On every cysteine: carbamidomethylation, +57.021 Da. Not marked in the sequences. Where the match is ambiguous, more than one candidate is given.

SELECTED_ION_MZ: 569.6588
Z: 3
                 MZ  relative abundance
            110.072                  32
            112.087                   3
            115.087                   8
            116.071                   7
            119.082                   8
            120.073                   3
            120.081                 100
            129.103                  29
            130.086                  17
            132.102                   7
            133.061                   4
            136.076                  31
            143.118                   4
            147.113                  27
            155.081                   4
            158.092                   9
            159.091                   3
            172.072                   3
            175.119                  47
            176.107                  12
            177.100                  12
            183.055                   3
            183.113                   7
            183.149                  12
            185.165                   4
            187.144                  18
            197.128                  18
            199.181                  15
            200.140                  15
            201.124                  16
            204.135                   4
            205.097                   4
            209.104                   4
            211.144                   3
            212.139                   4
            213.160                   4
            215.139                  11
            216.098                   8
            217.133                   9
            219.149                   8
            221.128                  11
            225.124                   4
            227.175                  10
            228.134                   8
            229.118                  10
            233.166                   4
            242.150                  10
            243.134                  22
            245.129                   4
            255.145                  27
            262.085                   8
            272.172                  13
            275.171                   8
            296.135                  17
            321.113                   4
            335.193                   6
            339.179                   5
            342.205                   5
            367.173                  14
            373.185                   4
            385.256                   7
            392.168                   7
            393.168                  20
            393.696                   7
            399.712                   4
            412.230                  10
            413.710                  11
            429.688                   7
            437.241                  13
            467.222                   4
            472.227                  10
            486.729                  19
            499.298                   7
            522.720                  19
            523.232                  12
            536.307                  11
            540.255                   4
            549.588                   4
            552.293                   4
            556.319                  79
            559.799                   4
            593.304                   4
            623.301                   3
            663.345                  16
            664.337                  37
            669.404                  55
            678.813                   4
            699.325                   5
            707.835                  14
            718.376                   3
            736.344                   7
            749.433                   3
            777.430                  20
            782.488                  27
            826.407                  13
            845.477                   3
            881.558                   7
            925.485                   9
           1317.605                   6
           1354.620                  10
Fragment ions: 175.12 y1, 272.17 y2, 385.26 y3, 499.30 y4, 556.32 y5, 669.40 y6, 782.49 y7, 881.56 y8, 262.09 b2, 826.41 b7, 413.71 b7++, 925.49 b8, 158.09 y1-NH3, 255.15 y2-NH3, 342.21 int IEV, 437.24 int PPIE, 536.31 int PPIEV, 112.09 immonium R-NH3
Top hit: TCKPPIEVLLGNLPR, high
Mass error: -0.2 ppm; Bonds covered: 9 of 14; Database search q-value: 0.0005; Measured neutral mass: 1705.955 Da; Residues the ladder does not order: T1-C2, K3-E7

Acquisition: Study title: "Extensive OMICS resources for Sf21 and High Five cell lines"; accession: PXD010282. Species listed for the study: Spodoptera frugiperda and Trichoplusia ni. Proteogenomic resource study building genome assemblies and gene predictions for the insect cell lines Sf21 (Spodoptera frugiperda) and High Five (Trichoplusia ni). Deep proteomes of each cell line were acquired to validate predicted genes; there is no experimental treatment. Sample details: strain: Sf21; material: cells; extract: tryptic peptides, high pH reversed-phase prefractionated; method: MaxQuant Andromeda peak list, HCD FTMS. The digestion used trypsin. These are deconvoluted peaks, so an ion of higher charge, the precursor included, can appear at its 1+ m/z.